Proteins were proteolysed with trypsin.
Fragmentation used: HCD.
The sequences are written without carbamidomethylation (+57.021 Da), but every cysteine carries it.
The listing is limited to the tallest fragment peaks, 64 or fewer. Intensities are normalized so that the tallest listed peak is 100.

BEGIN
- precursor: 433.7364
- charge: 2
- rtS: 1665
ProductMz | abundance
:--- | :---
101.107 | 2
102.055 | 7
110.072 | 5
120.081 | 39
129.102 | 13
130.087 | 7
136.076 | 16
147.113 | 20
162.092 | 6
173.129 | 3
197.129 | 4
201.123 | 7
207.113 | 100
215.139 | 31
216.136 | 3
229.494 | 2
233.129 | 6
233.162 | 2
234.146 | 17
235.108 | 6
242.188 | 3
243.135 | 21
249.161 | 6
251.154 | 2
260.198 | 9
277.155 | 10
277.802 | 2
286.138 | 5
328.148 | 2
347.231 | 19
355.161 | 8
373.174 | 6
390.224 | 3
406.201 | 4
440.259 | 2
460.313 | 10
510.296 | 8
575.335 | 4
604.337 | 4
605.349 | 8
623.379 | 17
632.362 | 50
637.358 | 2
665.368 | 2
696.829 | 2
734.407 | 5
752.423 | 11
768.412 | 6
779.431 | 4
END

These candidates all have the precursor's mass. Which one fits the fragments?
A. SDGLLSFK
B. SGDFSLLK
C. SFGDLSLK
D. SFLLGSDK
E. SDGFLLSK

C; SFGDLSLK. b and y ions matched to peaks: 4 for A, 5 for B, 9 for C, 6 for D and 6 for E.

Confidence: 99%
What each peak is:
| m/z | ion |
|---|---|
| 101.11 | immonium K |
| 120.08 | immonium F |
| 129.10 | y1-H2O |
| 130.09 | y1-NH3 |
| 147.11 | y1 |
| 173.13 | internal-LS-CO |
| 201.12 | internal-LS |
| 207.11 | a2 |
| 235.11 | b2 |
| 242.19 | y2-H2O |
| 260.20 | y2 |
| 286.14 | internal-GDL |
| 347.23 | y3 |
| 373.17 | internal-GDLS |
| 390.22 | y7^2 |
| 460.31 | y4 |
| 575.34 | y5 |
| 632.36 | y6 |
| 779.43 | y7 |